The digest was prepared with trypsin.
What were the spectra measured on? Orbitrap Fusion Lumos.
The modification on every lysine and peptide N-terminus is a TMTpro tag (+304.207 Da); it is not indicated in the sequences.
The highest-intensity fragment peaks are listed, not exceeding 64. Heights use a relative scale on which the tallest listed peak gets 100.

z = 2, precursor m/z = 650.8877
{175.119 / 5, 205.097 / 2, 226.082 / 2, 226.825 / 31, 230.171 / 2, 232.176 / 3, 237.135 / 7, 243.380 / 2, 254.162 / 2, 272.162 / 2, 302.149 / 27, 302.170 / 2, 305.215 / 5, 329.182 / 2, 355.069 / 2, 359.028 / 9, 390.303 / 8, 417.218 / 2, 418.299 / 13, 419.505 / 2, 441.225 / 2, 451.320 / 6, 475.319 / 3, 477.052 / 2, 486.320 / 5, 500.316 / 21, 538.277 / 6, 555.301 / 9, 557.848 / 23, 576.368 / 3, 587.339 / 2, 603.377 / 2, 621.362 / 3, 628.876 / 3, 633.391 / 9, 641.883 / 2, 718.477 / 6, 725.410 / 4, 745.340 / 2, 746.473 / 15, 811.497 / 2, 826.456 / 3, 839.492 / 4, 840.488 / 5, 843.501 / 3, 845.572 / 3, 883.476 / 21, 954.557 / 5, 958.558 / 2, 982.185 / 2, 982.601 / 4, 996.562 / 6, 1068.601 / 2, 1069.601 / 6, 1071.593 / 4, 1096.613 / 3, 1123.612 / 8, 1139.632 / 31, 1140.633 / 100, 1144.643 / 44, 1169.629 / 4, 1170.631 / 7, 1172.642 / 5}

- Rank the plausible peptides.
  IGTGLPRPW
Confidence in the match: very high, 99%
Lower-ranked matches: none

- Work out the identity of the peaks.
  - 205.097: y1
- 272.162: TGL internal
- 302.149: y2
- 305.215: whole tag
- 329.182: GTGL internal
- 390.303: a1
- 418.299: b1
- 441.225: y3-NH3
- 475.319: b2
- 500.316: b7^2
- 538.277: y4-NH3
- 555.301: y4
- 576.368: b3
- 633.391: b4
- 641.883: p-H2O^2
- 718.477: a5
- 725.410: y6
- 746.473: b5
- 826.456: y7
- 883.476: y8
- 982.601: b7-NH3

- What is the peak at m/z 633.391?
  m/z 633.391 is b4: the first 4 residues (IGTG), charge 1+.

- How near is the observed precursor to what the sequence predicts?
  Theory gives m/z 650.8885; the error is then -1.2 ppm.

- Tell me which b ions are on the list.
  b1, b2, b3, b4, b5 and b7.

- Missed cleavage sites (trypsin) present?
  It has none.